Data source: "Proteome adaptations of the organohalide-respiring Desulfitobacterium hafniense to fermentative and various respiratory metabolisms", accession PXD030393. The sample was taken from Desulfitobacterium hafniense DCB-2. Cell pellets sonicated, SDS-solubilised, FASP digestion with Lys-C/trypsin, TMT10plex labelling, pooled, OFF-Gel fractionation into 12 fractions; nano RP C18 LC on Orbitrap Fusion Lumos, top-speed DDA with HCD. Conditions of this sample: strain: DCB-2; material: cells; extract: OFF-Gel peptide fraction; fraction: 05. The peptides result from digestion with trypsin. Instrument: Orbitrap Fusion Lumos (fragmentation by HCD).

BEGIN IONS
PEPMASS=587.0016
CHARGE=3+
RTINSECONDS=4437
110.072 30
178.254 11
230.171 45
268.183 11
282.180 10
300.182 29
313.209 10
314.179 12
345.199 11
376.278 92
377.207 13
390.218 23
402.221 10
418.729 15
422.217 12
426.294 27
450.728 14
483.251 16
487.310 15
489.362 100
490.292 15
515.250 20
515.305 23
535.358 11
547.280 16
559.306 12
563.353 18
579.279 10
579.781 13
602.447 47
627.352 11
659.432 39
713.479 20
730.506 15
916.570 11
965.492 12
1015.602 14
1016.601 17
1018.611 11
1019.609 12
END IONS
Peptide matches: {"[+229.1629]-M[+15.9949]LHTN[+0.9840]GEQLLK[+229.1629]": "98%"}
Chemical formula: C71[13C]8H133N17[15N]2O23S | Calculated mass: 1757.9752 Da | Explained intensity: 63% | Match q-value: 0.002 | Protein: Beta-lactamase domain protein (Dhaf_0271, B8G0S0) | Protein positions: 1-11 | Measured neutral mass: 1757.983 Da | Residues whose order the peaks leave open: T4-N5
Peak assignments:
imm H 110.072
intact tag 230.171
b3++ 314.179
y1 376.278
b1 377.207
b5++ 422.217
b2-CH4SO 426.294
b6++ 450.728
y2 489.362
b2 490.292
b7++ 515.250
b3-CH4SO 563.353
b8++ 579.279
b8++ 13C 579.781
y3 602.447
b3 627.352
y4-NH3 713.479
y4 730.506
y6 916.570
b7-CH4SO 965.492